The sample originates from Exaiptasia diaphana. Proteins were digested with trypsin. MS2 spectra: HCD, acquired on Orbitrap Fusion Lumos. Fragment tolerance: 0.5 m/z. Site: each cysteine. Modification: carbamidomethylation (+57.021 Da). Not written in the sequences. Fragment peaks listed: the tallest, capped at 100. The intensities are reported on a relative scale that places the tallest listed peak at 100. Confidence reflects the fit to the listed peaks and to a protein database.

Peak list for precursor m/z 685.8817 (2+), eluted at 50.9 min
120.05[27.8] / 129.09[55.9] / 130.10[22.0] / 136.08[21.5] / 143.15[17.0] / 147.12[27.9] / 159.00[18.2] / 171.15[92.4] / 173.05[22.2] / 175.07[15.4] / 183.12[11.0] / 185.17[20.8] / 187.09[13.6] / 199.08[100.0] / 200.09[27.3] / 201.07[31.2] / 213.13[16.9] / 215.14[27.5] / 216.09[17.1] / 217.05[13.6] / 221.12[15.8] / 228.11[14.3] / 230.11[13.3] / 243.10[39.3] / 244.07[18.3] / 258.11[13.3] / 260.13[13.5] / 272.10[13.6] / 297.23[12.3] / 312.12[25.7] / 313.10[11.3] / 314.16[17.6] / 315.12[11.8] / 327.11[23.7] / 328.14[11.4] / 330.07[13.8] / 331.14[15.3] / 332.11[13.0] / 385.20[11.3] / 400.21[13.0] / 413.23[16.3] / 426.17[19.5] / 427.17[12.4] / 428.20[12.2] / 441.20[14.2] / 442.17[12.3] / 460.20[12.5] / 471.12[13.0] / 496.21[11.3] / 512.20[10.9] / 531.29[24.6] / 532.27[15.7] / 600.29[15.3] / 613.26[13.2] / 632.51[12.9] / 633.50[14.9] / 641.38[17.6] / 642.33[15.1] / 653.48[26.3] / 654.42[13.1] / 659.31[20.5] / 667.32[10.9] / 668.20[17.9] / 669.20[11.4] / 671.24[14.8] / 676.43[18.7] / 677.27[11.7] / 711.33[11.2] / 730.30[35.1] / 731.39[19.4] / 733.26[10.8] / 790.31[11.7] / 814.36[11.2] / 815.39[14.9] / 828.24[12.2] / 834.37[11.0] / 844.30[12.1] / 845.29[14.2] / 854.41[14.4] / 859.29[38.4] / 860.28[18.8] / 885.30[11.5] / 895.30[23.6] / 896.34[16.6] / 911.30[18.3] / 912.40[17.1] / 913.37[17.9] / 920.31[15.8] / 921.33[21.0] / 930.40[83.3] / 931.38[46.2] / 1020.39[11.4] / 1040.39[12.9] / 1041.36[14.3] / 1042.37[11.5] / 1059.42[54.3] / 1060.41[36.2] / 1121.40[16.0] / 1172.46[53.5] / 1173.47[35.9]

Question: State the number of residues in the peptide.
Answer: 13 amino acid residues.

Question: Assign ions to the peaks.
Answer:
147.12 → y1
260.13 → y2
331.14 → y3
460.20 → y4
531.29 → y5
659.31 → y6
330.07 → y6^2
730.30 → y7
859.29 → y8
930.40 → y9
1059.42 → y10
1172.46 → y11
199.08 → b2
312.12 → b3
441.20 → b4
512.20 → b5
911.30 → b9
1040.39 → b10
129.09 → y1-18
243.10 → y2-17
913.37 → y9-17
171.15 → a2
413.23 → a4
731.39 → y7+i
860.28 → y8+i
931.38 → y9+i
1060.41 → y10+i
1173.47 → y11+i

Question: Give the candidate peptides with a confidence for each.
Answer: VVLEAEAQAEAIK
How sure: 99%